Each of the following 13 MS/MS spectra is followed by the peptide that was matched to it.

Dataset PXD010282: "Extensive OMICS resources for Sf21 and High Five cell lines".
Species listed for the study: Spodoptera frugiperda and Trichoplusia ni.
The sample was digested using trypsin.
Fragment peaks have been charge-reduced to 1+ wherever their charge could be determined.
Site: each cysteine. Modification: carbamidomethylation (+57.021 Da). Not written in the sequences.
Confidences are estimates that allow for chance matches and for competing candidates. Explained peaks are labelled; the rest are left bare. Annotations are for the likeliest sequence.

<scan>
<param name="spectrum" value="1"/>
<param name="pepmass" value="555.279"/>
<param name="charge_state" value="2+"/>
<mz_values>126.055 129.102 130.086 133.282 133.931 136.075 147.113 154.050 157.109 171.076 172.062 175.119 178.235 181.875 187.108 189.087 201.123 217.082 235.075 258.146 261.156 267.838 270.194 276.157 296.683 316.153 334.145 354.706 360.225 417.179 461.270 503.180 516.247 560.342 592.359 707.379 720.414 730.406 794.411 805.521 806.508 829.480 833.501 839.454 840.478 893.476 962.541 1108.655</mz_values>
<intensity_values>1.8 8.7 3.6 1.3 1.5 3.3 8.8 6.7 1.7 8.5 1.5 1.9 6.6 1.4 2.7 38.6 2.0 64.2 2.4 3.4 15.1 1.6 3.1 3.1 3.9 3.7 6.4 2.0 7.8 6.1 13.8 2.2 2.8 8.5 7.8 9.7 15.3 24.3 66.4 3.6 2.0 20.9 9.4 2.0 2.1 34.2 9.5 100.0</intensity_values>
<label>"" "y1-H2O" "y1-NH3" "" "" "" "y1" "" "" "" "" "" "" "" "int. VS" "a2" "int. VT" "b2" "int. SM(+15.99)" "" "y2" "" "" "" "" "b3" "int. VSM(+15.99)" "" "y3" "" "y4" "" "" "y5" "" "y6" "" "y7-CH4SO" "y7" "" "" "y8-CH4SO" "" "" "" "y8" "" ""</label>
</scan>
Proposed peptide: SEVSM(+15.99)VTVNK
Certainty: 0.99
Mods: oxidation on M5; Chemical formula: C45H80N12O18S; Intensity explained: 61%; Cleavages seen: 8 of 9; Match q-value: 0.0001

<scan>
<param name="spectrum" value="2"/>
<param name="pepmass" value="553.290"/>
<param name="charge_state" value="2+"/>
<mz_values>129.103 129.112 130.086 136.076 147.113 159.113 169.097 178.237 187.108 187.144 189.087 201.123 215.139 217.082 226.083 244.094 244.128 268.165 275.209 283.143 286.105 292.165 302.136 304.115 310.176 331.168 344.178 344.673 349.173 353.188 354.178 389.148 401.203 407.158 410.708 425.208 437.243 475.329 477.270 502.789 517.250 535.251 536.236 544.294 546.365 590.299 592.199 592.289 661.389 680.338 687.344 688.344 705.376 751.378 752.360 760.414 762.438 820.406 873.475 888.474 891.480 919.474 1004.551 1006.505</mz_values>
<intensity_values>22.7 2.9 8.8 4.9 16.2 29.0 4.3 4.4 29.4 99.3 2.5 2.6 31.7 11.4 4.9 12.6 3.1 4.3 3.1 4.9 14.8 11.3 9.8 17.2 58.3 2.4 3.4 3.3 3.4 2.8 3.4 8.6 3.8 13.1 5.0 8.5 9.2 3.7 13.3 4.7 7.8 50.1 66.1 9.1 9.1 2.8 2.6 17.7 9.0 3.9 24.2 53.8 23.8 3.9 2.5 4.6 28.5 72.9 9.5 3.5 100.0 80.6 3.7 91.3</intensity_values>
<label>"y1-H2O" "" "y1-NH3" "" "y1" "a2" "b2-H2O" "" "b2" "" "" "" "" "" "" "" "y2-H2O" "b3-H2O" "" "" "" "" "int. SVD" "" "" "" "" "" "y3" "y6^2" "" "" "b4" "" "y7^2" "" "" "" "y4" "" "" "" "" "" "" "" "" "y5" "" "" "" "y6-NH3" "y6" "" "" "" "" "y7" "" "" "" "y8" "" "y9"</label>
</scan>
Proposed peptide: VSVDIDKSDK
Certainty: 0.99
Mods: none; Chemical formula: C46H80N12O19; Intensity explained: 42%; Cleavages seen: 8 of 9; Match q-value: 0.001

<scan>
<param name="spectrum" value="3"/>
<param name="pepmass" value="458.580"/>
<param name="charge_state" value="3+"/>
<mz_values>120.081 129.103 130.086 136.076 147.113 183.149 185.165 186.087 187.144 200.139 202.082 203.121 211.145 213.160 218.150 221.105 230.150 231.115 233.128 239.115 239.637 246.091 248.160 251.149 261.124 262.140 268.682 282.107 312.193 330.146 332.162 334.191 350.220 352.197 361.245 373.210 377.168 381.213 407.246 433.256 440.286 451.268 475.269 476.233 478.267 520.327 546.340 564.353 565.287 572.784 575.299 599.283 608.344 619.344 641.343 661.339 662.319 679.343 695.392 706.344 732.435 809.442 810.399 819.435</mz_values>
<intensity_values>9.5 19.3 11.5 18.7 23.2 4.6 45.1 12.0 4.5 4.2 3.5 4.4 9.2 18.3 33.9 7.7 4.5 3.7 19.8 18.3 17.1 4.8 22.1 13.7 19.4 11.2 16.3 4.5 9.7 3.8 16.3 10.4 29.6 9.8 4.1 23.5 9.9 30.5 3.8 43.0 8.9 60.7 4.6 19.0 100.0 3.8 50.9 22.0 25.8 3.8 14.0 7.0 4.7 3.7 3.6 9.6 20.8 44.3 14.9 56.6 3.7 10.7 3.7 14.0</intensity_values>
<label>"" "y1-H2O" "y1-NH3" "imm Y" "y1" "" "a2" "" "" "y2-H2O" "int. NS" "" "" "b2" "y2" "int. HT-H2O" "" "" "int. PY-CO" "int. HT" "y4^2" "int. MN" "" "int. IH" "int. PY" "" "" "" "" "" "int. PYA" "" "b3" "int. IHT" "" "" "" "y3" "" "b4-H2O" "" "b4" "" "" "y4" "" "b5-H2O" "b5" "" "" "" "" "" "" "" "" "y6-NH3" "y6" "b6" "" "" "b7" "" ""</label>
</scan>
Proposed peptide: VIHTIMNSPYAK
Certainty: 0.99
Mods: none; Chemical formula: C62H100N16O17S; Intensity explained: 67%; Cleavages seen: 10 of 11; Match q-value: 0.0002

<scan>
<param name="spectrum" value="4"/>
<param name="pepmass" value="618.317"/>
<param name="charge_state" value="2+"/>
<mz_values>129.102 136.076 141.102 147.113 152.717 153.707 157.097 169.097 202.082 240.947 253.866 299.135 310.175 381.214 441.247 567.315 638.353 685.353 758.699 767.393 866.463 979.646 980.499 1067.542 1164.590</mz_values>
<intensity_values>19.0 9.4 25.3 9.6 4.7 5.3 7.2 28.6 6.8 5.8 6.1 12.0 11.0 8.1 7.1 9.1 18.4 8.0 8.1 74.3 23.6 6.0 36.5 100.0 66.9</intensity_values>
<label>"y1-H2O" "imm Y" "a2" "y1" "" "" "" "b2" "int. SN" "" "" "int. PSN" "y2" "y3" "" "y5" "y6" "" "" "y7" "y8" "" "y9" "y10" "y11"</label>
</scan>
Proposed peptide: APSNVEASVAYK
Certainty: 0.99
Mods: none; Chemical formula: C54H86N14O19; Intensity explained: 89%; Cleavages seen: 10 of 11; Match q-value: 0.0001

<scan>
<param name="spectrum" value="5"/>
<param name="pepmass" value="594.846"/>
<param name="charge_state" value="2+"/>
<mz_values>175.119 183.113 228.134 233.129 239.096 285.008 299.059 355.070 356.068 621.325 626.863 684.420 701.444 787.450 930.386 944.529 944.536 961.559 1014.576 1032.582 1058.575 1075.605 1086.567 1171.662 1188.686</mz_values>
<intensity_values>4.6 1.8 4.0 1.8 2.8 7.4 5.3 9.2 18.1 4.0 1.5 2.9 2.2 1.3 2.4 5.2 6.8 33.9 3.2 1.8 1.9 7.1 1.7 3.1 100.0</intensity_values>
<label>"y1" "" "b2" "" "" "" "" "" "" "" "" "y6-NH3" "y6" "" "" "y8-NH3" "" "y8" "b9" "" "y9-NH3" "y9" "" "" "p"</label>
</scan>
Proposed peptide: LNPYSAVLRR
Certainty: 0.90
Mods: none; Chemical formula: C53H89N17O14; Intensity explained: 70%; Cleavages seen: 4 of 9; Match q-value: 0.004

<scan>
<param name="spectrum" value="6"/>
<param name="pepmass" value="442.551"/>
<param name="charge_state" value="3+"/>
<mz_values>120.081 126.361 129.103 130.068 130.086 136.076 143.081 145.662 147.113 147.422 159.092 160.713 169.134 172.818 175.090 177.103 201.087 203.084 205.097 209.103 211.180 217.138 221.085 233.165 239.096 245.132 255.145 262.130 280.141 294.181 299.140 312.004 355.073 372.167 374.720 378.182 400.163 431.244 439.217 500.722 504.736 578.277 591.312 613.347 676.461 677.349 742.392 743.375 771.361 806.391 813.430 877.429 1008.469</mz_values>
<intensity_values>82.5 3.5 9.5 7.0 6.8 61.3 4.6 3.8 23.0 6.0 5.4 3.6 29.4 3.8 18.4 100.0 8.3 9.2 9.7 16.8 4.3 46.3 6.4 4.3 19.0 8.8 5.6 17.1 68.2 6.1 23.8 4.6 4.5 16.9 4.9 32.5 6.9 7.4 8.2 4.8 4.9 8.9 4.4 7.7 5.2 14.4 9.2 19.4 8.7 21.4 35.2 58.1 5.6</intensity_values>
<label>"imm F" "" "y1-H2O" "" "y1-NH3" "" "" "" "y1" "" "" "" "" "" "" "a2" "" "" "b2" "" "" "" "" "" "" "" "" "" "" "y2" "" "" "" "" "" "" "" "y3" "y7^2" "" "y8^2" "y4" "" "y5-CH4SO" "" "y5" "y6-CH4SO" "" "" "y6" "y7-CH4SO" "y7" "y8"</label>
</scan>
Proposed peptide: GFIMAEVM(+15.99)HFK
Certainty: 0.99
Mods: oxidation on M8; Chemical formula: C61H92N14O15S2; Intensity explained: 46%; Cleavages seen: 9 of 10; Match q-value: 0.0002

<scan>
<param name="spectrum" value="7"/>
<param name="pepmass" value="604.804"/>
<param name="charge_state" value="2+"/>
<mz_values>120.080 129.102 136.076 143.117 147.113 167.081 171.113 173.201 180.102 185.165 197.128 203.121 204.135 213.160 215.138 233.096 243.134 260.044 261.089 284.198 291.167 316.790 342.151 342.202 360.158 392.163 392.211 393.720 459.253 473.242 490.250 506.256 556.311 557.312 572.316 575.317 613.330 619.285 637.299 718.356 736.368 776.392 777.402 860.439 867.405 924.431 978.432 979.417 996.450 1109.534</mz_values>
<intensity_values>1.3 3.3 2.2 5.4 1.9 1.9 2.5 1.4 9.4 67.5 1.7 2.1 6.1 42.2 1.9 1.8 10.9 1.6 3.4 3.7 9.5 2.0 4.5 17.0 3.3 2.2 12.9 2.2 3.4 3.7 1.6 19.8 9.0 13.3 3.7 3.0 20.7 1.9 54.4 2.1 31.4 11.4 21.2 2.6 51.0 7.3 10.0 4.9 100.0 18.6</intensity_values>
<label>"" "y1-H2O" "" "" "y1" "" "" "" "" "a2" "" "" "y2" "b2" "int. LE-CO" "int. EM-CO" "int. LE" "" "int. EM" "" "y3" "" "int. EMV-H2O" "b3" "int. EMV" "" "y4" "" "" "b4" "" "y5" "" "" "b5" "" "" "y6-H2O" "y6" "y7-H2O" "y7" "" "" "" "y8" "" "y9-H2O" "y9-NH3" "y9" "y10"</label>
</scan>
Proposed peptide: VLEMVMNTSGK
Certainty: 0.99
Mods: none; Chemical formula: C50H89N13O17S2; Intensity explained: 79%; Cleavages seen: 10 of 10; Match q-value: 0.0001

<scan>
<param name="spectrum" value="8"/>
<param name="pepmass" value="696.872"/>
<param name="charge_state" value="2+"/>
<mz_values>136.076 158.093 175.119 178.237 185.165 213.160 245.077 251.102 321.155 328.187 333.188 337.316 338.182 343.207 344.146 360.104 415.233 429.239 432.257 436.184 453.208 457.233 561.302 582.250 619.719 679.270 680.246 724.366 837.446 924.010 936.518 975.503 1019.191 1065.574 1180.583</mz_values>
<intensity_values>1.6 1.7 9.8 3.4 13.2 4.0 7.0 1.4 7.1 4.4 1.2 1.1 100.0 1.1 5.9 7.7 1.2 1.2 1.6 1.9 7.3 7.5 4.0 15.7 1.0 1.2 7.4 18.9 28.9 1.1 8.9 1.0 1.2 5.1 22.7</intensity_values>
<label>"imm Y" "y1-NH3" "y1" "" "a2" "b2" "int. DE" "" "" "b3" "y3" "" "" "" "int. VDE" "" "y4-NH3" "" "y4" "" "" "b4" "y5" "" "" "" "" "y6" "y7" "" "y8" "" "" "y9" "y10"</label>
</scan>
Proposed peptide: LVDEVIYEVTGR
Certainty: 0.99
Mods: none; Chemical formula: C62H101N15O21; Intensity explained: 48%; Cleavages seen: 9 of 11; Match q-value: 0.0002

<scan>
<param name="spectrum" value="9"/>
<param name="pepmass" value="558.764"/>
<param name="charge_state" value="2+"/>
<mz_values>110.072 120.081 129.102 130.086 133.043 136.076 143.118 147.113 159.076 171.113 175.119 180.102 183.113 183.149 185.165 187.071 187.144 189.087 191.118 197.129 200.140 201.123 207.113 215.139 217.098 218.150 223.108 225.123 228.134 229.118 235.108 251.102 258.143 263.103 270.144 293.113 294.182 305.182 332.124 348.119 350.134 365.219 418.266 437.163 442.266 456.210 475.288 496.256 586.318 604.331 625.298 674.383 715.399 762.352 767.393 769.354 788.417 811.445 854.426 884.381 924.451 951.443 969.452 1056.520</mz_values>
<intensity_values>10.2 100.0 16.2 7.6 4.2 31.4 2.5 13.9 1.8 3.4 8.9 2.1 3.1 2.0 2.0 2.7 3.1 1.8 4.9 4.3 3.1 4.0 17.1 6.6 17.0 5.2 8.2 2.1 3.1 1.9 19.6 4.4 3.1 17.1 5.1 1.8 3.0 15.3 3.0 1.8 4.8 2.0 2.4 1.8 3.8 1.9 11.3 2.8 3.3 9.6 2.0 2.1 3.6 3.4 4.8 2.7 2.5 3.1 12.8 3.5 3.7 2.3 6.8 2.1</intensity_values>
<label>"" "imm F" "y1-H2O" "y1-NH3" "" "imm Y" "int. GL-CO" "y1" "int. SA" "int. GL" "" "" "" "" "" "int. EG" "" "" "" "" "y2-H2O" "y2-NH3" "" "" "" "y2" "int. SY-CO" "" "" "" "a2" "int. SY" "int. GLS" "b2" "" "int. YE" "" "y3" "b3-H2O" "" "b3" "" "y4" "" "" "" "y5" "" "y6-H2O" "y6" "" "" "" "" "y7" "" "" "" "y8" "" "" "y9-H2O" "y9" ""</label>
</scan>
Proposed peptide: FDSYEGLSAK
Certainty: 0.99
Mods: none; Chemical formula: C50H73N11O18; Intensity explained: 69%; Cleavages seen: 9 of 9; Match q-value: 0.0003

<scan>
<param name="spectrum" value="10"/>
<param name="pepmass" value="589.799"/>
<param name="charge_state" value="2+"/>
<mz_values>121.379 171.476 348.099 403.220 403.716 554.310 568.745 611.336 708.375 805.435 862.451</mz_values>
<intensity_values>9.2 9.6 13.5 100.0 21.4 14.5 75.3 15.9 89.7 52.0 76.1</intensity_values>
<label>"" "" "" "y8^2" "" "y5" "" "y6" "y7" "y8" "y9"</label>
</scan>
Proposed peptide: TGSAGPPGPPGQR
Certainty: 0.90
Mods: none; Chemical formula: C49H79N17O17; Intensity explained: 73%; Cleavages seen: 5 of 12; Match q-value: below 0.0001

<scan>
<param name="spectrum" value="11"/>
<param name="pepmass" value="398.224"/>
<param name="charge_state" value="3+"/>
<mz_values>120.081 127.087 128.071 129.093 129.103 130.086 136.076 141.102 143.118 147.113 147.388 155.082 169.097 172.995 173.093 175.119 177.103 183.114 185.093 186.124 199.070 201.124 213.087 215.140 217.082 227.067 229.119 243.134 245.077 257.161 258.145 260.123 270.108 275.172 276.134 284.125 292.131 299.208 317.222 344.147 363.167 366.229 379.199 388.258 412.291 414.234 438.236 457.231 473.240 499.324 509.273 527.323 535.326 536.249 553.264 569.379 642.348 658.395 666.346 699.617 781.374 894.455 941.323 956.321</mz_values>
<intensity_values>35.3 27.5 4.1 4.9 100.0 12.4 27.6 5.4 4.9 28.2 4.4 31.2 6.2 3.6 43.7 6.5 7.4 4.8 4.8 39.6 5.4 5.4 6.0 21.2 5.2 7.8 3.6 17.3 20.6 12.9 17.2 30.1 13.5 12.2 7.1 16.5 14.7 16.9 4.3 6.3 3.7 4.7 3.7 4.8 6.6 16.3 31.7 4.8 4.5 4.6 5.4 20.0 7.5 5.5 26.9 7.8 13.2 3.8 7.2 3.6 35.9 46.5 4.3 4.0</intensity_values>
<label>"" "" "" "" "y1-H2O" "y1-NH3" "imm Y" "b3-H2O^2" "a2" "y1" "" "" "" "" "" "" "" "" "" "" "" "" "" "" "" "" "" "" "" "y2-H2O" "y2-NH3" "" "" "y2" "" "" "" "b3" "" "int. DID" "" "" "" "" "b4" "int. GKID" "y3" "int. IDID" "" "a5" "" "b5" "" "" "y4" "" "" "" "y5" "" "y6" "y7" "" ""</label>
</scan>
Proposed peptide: LGKIDIDYQK
Certainty: 0.99
Mods: none; Chemical formula: C54H89N13O17; Intensity explained: 48%; Cleavages seen: 7 of 9; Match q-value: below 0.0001

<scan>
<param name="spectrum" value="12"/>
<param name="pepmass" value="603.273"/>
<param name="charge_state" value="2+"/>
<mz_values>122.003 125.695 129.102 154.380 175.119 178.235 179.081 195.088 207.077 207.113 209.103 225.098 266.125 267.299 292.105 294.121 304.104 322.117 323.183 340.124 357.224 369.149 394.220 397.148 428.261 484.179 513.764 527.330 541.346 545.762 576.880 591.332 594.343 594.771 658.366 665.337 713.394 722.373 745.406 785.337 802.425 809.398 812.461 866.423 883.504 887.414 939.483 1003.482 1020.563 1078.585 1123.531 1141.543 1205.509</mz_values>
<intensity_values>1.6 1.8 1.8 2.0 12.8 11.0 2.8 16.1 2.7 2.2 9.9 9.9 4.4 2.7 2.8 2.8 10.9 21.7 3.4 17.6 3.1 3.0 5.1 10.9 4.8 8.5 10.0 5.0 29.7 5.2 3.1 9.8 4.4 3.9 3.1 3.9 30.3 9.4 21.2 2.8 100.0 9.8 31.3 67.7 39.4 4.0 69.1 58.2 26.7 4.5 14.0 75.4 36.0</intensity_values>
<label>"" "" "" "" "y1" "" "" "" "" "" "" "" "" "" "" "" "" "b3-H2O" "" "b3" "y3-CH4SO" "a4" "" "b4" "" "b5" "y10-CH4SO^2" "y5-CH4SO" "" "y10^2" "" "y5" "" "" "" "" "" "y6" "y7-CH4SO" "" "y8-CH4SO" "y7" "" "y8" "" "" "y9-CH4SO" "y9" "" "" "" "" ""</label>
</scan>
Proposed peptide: DSHGSMGLVM(+15.99)R
Certainty: 0.98
Mods: oxidation on M10; Chemical formula: C47H80N16O17S2; Intensity explained: 52%; Cleavages seen: 7 of 10; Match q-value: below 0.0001

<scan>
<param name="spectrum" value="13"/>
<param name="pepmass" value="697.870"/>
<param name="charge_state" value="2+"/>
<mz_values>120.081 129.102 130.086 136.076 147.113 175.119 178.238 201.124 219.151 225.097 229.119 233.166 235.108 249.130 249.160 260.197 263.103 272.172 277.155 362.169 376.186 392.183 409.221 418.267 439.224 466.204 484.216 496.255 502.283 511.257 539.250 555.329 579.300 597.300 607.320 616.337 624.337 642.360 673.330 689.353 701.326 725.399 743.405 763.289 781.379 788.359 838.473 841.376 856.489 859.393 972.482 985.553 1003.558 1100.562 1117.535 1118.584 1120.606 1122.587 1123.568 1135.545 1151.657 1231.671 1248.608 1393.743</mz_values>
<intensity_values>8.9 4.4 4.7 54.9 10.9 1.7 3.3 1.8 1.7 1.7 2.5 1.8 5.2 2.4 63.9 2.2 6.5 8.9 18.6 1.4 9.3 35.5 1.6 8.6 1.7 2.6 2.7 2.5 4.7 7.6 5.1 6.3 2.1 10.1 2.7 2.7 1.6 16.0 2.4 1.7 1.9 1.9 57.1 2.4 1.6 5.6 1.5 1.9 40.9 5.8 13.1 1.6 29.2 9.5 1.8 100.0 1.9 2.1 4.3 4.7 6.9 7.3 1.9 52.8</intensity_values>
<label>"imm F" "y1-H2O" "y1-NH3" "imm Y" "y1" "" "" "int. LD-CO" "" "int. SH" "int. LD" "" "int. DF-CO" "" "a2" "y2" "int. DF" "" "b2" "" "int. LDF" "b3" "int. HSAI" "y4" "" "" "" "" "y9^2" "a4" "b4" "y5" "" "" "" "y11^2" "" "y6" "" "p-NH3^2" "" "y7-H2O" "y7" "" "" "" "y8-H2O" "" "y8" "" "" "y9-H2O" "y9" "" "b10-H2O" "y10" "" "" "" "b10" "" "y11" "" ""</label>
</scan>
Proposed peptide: YLDFLTSHSAIK
Certainty: 0.99
Mods: none; Chemical formula: C65H99N15O19; Intensity explained: 77%; Cleavages seen: 10 of 11; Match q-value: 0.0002